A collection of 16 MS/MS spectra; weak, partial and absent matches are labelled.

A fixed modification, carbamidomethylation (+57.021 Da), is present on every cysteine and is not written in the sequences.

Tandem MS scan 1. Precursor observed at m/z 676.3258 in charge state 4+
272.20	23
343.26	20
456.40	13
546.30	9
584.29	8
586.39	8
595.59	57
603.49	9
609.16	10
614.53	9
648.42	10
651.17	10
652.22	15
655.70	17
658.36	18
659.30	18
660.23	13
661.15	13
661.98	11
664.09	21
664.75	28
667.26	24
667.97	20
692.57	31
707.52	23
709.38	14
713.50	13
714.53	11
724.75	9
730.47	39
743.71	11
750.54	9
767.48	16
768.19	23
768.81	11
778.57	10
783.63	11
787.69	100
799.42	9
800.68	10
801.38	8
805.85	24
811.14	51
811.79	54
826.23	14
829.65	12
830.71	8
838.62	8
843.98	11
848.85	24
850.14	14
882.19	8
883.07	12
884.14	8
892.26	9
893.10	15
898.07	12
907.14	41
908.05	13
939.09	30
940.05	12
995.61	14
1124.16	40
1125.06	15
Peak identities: 272.20 y2, 343.26 y3, 456.40 y4, 584.29 y5, 713.50 y6 or y11²⁺, 939.09 b15²⁺, 995.61 b16²⁺, 1124.16 b18²⁺
Candidate sequences:
1. NFQEDIKDSEAYCYLLEQIAPR	highly likely, 90%
Calculated mass: 2701.2694 Da
Neutral mass: 2701.274 Da
Stretches of unproven order: N1-L15, P21-R22

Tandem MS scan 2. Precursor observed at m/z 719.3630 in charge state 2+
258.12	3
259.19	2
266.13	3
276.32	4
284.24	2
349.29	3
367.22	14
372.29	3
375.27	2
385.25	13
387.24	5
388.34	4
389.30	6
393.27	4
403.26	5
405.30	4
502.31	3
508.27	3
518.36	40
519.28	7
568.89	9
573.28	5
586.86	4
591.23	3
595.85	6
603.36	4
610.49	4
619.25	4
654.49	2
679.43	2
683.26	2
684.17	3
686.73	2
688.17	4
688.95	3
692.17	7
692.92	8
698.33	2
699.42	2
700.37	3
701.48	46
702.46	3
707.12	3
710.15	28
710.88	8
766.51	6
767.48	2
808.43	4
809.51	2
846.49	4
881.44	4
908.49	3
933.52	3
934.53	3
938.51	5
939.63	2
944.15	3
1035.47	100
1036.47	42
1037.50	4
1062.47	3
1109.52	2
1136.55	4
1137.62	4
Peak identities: 284.24 b3-H2O, 372.29 y3-NH3, 385.25 b4-H2O, 389.30 y3, 403.26 b4, 502.31 y4, 518.36 y9²⁺, 568.89 y10²⁺, 603.36 y5, 710.15 prec-H2O²⁺, 766.51 y6, 767.48 y6 isotope, 881.44 y7, 938.51 y8, 939.63 y8 isotope, 1035.47 y9, 1036.47 y9 isotope, 1136.55 y10, 1137.62 y10 isotope
Candidate sequences:
1. EATTPGDYTLTLR	almost certain, 99%
Calculated mass: 1436.7147 Da
Neutral mass: 1436.711 Da
Stretches of unproven order: E1-T3, T11-R13

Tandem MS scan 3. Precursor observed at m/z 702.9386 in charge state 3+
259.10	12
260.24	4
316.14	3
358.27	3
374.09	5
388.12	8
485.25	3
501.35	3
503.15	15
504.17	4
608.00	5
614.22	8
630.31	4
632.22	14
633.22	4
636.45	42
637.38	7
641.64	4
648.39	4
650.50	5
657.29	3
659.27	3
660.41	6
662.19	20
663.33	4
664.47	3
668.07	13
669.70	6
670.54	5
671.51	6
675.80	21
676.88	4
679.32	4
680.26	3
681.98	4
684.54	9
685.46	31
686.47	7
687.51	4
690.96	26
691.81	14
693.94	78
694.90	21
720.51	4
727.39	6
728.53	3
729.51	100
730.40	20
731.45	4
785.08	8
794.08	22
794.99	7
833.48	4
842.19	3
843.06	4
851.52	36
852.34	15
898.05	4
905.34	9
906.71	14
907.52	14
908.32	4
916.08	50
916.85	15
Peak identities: 259.10 b2-H2O, 388.12 b3-H2O, 503.15 b4-H2O, 504.17 b4-H2O isotope, 608.00 y11²⁺, 632.22 b5-H2O, 633.22 b5-H2O isotope, 636.45 y12²⁺, 693.94 y13²⁺, 729.51 y14²⁺, 794.08 y15²⁺, 851.52 y16²⁺, 916.08 y17²⁺
Candidate sequences:
1. EM[Oxidation]EDEADGGDEVVNSDDHK	highly likely, 90%
Calculated mass: 2105.7968 Da
Neutral mass: 2105.794 Da
Stretches of unproven order: E1-M2, G9-K19

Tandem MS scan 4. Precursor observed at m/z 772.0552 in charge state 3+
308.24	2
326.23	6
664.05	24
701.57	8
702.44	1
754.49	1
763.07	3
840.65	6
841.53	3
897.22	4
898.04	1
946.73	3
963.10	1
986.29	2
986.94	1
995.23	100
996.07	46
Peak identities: 326.23 b3, 664.05 y18³⁺, 701.57 y19³⁺, 840.65 y15²⁺, 897.22 y16²⁺, 946.73 y17²⁺, 995.23 y18²⁺
Candidate sequences:
1. DPIPVLPTVHYNMGGTPTNYK	about even, 60%
Neutral mass: 2313.144 Da

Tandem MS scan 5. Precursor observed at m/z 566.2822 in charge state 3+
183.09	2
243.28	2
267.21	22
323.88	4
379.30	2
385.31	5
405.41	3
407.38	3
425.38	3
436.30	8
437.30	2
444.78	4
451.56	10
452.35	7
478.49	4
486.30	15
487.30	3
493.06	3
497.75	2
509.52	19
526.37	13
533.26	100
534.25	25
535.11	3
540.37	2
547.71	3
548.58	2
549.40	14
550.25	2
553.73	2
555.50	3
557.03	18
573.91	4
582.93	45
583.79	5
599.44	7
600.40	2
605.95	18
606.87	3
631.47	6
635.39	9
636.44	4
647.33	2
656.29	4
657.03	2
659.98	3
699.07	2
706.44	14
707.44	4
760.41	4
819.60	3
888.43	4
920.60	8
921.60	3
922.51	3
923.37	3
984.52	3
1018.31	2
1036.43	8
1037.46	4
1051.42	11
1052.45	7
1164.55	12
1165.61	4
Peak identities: 267.21 y5²⁺, 379.30 y3, 405.41 y7²⁺, 436.30 y4, 437.30 y4 isotope, 444.78 b7²⁺, 486.30 b4, 487.30 b4 isotope, 526.37 b8²⁺, 533.26 y5, 534.25 y5 isotope, 582.93 b9²⁺, 631.47 b10²⁺, 659.98 b11²⁺, 888.43 b7, 1051.42 b8, 1052.45 b8 isotope, 1164.55 b9, 1165.61 b9 isotope
Candidate sequences:
1. KLEDSWEYLPGGFR	highly likely, 90%
Calculated mass: 1695.8257 Da
Neutral mass: 1695.825 Da
Stretches of unproven order: K1-D4, S5-E7, G12-R14

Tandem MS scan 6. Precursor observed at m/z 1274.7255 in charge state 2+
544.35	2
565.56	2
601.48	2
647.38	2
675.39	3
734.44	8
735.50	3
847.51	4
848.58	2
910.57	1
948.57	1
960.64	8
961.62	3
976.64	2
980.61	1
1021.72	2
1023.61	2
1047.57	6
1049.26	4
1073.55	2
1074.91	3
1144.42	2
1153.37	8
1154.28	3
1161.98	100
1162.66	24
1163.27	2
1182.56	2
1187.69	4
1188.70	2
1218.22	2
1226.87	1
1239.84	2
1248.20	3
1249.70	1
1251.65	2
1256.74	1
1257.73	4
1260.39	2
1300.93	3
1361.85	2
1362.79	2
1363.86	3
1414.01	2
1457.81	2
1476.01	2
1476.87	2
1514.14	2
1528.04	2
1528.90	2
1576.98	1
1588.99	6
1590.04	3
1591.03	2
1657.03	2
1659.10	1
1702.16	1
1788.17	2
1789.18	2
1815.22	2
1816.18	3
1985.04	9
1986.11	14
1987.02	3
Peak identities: 647.38 y6, 734.44 y7, 735.50 y7 isotope, 847.51 y8, 848.58 y8 isotope, 960.64 y9, 961.62 y9 isotope, 1049.26 y19²⁺, 1073.55 y10, 1161.98 y21²⁺, 1187.69 y11, 1188.70 y11 isotope, 1300.93 y12, 1361.85 b12, 1414.01 y13, 1476.01 b13, 1476.87 b13 isotope, 1528.04 y14, 1528.90 y14 isotope, 1588.99 b14, 1590.04 b14 isotope, 1815.22 b16
Candidate sequences:
1. LIPQLPVMENLLNILISNSGLEK	almost certain, 99%
Calculated mass: 2547.4346 Da
Neutral mass: 2547.436 Da
Stretches of unproven order: P3-Q4, L5-E9, N18-K23

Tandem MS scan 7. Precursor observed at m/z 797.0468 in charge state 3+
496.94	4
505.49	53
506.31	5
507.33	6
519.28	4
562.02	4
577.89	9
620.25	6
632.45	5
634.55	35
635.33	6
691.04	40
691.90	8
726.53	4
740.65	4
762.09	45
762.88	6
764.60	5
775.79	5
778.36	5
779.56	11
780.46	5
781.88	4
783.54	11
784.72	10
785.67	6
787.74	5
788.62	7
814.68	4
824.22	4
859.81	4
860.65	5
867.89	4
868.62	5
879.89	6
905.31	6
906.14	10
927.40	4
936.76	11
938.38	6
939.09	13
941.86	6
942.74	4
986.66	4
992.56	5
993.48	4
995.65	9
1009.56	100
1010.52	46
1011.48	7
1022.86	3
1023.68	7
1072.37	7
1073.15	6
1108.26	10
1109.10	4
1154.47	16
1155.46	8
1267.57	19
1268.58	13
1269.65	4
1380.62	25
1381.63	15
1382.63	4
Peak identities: 505.49 y8²⁺, 562.02 y9²⁺, 577.89 b9²⁺, 634.55 b10²⁺, 691.04 b11²⁺, 783.54 y6, 992.56 y8-NH3, 993.48 y8-NH3 isotope, 1009.56 y8, 1010.52 y8 isotope, 1108.26 b18²⁺, 1154.47 b9, 1155.46 b9 isotope, 1267.57 b10, 1268.58 b10 isotope, 1380.62 b11, 1381.63 b11 isotope
Candidate sequences:
1. VFIM[Oxidation]DNCEELIPEYLNFAR	highly likely, 90%
Calculated mass: 2388.1130 Da
Neutral mass: 2388.119 Da
Stretches of unproven order: V1-E9, P12-E13, Y14-A18

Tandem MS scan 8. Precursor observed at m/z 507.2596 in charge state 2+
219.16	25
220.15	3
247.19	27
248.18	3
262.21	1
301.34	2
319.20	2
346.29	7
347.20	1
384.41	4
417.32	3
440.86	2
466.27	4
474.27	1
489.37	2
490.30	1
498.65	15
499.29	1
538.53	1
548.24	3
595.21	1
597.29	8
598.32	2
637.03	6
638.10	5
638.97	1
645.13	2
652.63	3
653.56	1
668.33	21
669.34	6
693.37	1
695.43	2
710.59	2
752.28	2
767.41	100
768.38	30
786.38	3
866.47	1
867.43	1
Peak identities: 219.16 a2, 247.19 b2, 262.21 y2, 319.20 y3, 346.29 b3, 384.41 y7²⁺, 417.32 b4, 466.27 y4, 548.24 b5, 597.29 y5, 598.32 y5 isotope, 668.33 y6, 669.34 y6 isotope, 695.43 b6, 767.41 y7, 768.38 y7 isotope
Candidate sequences:
1. FVVAMFGDK	almost certain, 99%
Calculated mass: 1012.5052 Da
Neutral mass: 1012.505 Da
Stretches of unproven order: F1-V2, D8-K9

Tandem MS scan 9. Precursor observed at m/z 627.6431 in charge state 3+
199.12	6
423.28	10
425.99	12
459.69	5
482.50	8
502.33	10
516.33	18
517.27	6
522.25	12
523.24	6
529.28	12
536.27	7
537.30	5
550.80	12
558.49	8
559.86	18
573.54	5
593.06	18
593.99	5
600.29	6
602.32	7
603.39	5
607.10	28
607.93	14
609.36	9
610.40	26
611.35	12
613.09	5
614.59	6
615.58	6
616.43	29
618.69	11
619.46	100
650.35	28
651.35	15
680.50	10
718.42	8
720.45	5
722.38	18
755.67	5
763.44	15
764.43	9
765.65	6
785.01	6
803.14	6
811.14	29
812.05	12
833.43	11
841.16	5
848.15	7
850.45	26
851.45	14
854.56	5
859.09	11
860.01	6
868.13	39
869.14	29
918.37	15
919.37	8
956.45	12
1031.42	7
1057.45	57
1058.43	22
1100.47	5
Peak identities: 425.99 y7²⁺, 459.69 b8²⁺, 482.50 y8²⁺, 516.33 b9²⁺, 522.25 y4, 550.80 b10-H2O²⁺, 559.86 b10²⁺, 616.43 b11²⁺, 650.35 y5, 651.35 y5 isotope, 680.50 b12²⁺, 763.44 y6, 764.43 y6 isotope, 833.43 y7-NH3, 850.45 y7, 851.45 y7 isotope, 859.09 b15-H2O²⁺, 868.13 b15²⁺, 918.37 b8, 919.37 b8 isotope, 1031.42 b9, 1100.47 b10-H2O
Candidate sequences:
1. KDDLDDTDLSLQDFIK	almost certain, 99%
Calculated mass: 1879.9051 Da
Neutral mass: 1879.907 Da
Stretches of unproven order: K1-D8, D13-I15

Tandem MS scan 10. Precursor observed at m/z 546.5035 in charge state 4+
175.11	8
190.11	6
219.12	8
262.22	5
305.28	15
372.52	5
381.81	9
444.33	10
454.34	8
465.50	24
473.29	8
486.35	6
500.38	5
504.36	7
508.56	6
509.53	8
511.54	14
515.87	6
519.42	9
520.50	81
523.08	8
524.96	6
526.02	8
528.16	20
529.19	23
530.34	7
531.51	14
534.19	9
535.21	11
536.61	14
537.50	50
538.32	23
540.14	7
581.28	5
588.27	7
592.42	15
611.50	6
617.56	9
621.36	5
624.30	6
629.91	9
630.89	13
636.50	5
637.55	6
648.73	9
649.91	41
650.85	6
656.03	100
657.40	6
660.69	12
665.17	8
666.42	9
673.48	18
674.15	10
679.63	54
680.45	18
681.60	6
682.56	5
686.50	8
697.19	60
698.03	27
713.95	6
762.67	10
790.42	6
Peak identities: 219.12 b2, 444.33 b8²⁺, 465.50 y12³⁺, 520.50 y4, 592.42 y10²⁺, 617.56 y16³⁺, 629.91 b11-H2O²⁺, 648.73 y11²⁺, 656.03 y17³⁺, 679.63 y18³⁺ or b18³⁺, 697.19 y12²⁺, 790.42 b7
Candidate sequences:
1. FADSHTMPLFETSAKDEEK	almost certain, 99%
Calculated mass: 2181.9888 Da
Neutral mass: 2181.985 Da
Stretches of unproven order: F1-A2, S4-M7, F10-K15, D16-K19

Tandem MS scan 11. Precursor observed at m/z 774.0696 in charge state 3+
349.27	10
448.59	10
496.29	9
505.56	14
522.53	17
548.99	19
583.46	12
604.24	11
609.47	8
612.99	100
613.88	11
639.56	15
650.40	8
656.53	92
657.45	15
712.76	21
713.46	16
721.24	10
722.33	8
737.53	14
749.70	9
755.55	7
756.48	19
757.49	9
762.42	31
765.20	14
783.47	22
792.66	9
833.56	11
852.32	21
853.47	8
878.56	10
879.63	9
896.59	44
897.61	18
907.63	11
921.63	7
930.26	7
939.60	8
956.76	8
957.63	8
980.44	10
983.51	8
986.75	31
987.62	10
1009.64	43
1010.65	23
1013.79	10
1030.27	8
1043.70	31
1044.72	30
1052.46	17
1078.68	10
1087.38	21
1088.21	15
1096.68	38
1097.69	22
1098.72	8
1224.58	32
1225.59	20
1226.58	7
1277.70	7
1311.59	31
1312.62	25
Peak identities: 349.27 y3, 505.56 b9²⁺, 548.99 b10²⁺, 583.46 b5, 612.99 y11²⁺, 650.40 y6, 656.53 y12²⁺, 712.76 y13²⁺, 755.55 a7, 783.47 b7, 792.66 b14²⁺, 852.32 y8, 853.47 y8 isotope, 878.56 b8-H2O, 896.59 b8, 897.61 b8 isotope, 980.44 y9, 986.75 b18²⁺, 1009.64 b9, 1010.65 b9 isotope, 1078.68 b10-H2O or b20-H2O²⁺, 1096.68 b10 or y20²⁺, 1224.58 y11, 1225.59 y11 isotope, 1311.59 y12, 1312.62 y12 isotope
Candidate sequences:
1. KVELIEAIISPFQDSSDVDSK	almost certain, 99%
Calculated mass: 2319.1846 Da
Neutral mass: 2319.187 Da
Stretches of unproven order: K1-I5, E6-A7, P11-F12, S16-V18, D19-K21

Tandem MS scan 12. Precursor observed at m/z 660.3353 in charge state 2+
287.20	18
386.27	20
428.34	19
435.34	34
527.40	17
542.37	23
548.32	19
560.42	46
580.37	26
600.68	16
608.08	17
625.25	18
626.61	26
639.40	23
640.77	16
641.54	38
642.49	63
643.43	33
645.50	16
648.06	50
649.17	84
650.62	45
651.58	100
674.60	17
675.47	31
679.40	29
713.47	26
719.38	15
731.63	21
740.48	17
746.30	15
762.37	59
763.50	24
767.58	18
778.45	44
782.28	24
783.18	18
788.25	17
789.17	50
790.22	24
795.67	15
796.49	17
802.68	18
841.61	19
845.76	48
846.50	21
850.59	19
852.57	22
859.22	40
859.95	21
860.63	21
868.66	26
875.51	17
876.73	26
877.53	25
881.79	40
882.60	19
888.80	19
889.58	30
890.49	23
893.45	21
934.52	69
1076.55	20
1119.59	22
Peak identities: 287.20 a3, 435.34 y3, 548.32 y4, 560.42 y9²⁺, 649.17 y5, 651.58 prec-H2O²⁺, 762.37 y6, 763.50 y6 isotope, 1119.59 y9
Candidate sequences:
1. SLNDQLTLMER	almost certain, 99%
Calculated mass: 1318.6551 Da
Neutral mass: 1318.656 Da
Stretches of unproven order: S1-L2, N3-Q5, M9-R11

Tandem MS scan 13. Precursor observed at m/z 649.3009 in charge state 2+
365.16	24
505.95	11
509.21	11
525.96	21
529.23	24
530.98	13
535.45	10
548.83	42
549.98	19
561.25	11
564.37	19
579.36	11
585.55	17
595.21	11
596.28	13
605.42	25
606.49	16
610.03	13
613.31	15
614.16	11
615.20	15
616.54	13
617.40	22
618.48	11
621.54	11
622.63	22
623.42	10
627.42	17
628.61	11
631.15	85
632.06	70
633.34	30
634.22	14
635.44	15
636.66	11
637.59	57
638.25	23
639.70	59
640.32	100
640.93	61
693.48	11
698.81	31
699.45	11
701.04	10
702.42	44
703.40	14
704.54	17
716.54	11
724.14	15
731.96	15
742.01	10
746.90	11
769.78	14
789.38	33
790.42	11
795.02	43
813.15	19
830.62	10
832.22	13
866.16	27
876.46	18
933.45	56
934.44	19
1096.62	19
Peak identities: 365.16 b3, 509.21 b5, 548.83 y10²⁺, 596.28 b6, 605.42 y5, 640.32 prec-H2O²⁺, 702.42 y6, 703.40 y6 isotope, 789.38 y7, 790.42 y7 isotope, 876.46 y8, 933.45 y9, 934.44 y9 isotope, 1096.62 y10
Candidate sequences:
1. NSYGSSPSEITR	highly likely, 90%
Calculated mass: 1296.5946 Da
Neutral mass: 1296.587 Da
Stretches of unproven order: N1-S2, S8-R12

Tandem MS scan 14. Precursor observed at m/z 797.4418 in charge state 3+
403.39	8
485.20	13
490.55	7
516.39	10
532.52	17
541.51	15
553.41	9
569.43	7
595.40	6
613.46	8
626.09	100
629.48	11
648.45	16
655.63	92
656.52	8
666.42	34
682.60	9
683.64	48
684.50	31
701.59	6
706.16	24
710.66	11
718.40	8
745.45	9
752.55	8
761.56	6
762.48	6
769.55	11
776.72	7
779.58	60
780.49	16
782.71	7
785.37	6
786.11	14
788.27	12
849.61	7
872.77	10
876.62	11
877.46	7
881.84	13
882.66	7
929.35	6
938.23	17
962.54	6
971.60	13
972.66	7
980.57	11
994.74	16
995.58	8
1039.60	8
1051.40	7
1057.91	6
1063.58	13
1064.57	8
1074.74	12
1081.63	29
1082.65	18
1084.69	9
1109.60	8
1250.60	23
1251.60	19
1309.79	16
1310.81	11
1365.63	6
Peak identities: 403.39 y3, 516.39 y4, 532.52 b10-H2O²⁺, 541.51 b10²⁺, 629.48 y5, 655.63 y11²⁺, 701.59 b13-H2O²⁺, 706.16 y12²⁺, 710.66 b13²⁺, 872.77 b16-H2O²⁺, 881.84 b16²⁺, 938.23 b17²⁺, 962.54 b9-H2O, 971.60 y8, 972.66 y8 isotope, 980.57 b9, 994.74 b18²⁺, 1051.40 b19²⁺, 1063.58 b10-H2O, 1074.74 y19²⁺, 1081.63 b10, 1082.65 b10 isotope, 1084.69 y9, 1309.79 y11, 1310.81 y11 isotope
Candidate sequences:
1. ELGGREPQITPQIDNLLILDR	almost certain, 99%
Calculated mass: 2389.2965 Da
Neutral mass: 2389.304 Da
Stretches of unproven order: E1-L2, G3-I9, P11-Q12, D14-L16, D20-R21

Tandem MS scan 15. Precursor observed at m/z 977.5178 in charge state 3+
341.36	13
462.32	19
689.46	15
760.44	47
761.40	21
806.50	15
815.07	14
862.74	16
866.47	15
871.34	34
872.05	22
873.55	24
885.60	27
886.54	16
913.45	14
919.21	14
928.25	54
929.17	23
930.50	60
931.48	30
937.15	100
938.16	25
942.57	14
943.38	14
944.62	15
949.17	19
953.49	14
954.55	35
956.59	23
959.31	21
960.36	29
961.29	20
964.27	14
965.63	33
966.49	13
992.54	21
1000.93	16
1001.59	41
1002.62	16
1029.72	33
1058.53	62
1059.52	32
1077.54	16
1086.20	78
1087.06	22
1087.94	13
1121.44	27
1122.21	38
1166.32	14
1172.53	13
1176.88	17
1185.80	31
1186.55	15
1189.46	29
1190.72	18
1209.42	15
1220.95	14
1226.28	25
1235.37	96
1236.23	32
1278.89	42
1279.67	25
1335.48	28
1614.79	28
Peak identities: 462.32 y4, 689.46 y6, 760.44 y7, 761.40 y7 isotope, 815.07 b17²⁺, 871.34 b18²⁺, 873.55 y8, 913.45 y9-NH3, 930.50 y9, 931.48 y9 isotope, 937.15 b19²⁺, 956.59 b20-H2O²⁺, 960.36 b9, 961.29 b9 isotope, 965.63 b20²⁺, 1000.93 b21²⁺, 1001.59 y10, 1002.62 y10 isotope, 1029.72 b22²⁺, 1058.53 y11, 1059.52 y11 isotope, 1086.20 b23²⁺, 1121.44 b24²⁺, 1172.53 y12-NH3, 1185.80 b25²⁺, 1189.46 y12, 1226.28 b26-H2O²⁺, 1235.37 b26²⁺, 1278.89 b27²⁺, 1335.48 b28²⁺
Candidate sequences:
1. YGSPSRPSQTIGVLGAGLMGAGIAQVSIDK	highly likely, 90%
Calculated mass: 2929.5331 Da
Neutral mass: 2929.532 Da
Stretches of unproven order: Y1-Q9, T10-G17, D29-K30

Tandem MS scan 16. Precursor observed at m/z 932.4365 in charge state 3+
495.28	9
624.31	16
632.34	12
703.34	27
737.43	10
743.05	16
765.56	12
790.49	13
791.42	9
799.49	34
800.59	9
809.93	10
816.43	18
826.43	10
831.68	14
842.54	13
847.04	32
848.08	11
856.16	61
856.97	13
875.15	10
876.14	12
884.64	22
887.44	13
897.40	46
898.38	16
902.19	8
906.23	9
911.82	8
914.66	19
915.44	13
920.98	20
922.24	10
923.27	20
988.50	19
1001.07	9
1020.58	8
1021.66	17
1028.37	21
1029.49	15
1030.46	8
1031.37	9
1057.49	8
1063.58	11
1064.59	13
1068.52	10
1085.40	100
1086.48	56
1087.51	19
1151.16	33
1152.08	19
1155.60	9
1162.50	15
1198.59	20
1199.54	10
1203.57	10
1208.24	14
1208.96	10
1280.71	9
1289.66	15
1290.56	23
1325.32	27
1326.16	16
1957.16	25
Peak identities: 495.28 y4, 624.31 y5, 737.43 y6, 743.05 b13²⁺, 790.49 b14-H2O²⁺, 799.49 b14²⁺, 826.43 b7, 847.04 b15-H2O²⁺, 856.16 b15²⁺, 884.64 b16²⁺, 897.40 y7, 1028.37 y8, 1029.49 y8 isotope, 1068.52 y9-NH3, 1085.40 y9, 1151.16 b20²⁺, 1198.59 y10, 1199.54 y10 isotope, 1208.24 b21²⁺, 1280.71 b22-H2O²⁺, 1289.66 b22²⁺, 1325.32 b23²⁺
Candidate sequences:
1. IKENPDESSYTYGLLGMCLENYAK	almost certain, 99%
Calculated mass: 2794.2830 Da
Neutral mass: 2794.288 Da
Stretches of unproven order: I1-E7, S8-G13

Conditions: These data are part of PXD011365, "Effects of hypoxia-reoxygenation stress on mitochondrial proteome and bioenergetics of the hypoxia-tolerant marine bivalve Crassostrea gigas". Sample source (organism): Magallana gigas. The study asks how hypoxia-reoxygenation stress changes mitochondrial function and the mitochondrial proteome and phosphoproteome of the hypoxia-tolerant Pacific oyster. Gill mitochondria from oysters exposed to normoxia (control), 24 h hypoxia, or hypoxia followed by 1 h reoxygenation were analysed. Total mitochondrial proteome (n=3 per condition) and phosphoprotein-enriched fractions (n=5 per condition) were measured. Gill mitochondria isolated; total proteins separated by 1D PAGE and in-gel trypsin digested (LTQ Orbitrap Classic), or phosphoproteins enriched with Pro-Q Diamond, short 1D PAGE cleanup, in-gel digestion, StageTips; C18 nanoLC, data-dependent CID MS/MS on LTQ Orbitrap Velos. The enzyme used for digestion was trypsin. Fragment masses are of low resolution, good to about 0.5 m/z.